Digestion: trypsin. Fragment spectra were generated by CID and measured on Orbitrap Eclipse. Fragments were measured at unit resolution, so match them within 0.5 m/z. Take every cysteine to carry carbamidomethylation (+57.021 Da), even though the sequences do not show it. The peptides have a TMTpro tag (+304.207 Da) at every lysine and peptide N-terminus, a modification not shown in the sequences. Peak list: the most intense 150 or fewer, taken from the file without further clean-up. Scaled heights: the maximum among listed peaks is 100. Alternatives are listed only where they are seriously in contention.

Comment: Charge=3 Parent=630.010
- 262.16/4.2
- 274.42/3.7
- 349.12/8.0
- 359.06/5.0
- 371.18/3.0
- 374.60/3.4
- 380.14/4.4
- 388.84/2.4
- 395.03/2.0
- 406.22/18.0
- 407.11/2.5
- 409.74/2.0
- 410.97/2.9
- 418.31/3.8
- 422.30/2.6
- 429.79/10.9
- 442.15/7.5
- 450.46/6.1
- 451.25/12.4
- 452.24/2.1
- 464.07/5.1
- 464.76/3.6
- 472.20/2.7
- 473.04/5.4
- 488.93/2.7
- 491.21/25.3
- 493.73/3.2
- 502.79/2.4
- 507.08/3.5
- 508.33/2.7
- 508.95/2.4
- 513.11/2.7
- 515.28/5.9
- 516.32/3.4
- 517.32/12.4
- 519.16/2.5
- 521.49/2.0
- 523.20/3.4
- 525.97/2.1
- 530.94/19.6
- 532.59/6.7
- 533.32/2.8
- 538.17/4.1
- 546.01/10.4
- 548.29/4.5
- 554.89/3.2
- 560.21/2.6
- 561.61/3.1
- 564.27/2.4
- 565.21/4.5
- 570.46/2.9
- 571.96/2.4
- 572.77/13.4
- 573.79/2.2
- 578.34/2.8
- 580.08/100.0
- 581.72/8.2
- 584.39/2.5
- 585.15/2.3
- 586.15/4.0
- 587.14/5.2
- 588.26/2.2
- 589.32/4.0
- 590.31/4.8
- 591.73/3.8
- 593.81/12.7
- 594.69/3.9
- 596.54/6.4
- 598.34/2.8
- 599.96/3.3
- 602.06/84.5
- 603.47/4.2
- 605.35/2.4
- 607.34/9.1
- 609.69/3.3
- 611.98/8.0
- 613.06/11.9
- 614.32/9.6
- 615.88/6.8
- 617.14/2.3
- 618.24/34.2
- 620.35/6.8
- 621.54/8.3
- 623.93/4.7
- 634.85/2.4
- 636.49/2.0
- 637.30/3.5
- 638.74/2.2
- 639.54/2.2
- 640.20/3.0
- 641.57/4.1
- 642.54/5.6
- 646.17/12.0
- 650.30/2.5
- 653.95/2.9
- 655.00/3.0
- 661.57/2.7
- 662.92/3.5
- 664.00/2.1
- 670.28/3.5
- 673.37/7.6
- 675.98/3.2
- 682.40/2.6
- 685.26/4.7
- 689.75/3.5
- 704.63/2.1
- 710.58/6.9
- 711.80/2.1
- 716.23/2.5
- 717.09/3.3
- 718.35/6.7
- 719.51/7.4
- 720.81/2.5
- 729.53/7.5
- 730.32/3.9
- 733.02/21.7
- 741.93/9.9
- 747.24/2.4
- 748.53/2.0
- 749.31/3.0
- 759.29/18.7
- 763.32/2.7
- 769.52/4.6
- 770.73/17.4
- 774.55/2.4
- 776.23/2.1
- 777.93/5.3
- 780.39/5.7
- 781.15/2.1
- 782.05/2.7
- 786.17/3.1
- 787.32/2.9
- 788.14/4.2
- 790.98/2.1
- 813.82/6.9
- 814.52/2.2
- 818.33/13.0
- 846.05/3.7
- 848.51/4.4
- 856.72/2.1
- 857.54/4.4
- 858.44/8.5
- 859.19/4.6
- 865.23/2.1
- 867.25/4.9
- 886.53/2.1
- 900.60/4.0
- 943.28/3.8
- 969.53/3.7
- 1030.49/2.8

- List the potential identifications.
  DIILVSYCTLGSSR
Conf.: 99%

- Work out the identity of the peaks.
  y3 +SSR	349.12
y4 +G	406.22
y5 +L	519.16
y11++	621.54
b2 +DI	533.32
b3 +I	646.17
b4 +L	759.29
b5 +V	858.44
b5++	429.79
b10++	741.93
b11++ +G	770.73
b7-H2O++	546.01
b10-H2O++	733.02
a3	618.24
y4 M+1	407.11

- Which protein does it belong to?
  3-alpha-hydroxysteroid dehydrogenase type 1 (Akr1c14, Q91WT7), residues 210 to 223.

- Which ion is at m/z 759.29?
  What appears at m/z 759.29 is b4, namely the first 4 residues (DIIL), charge 1+.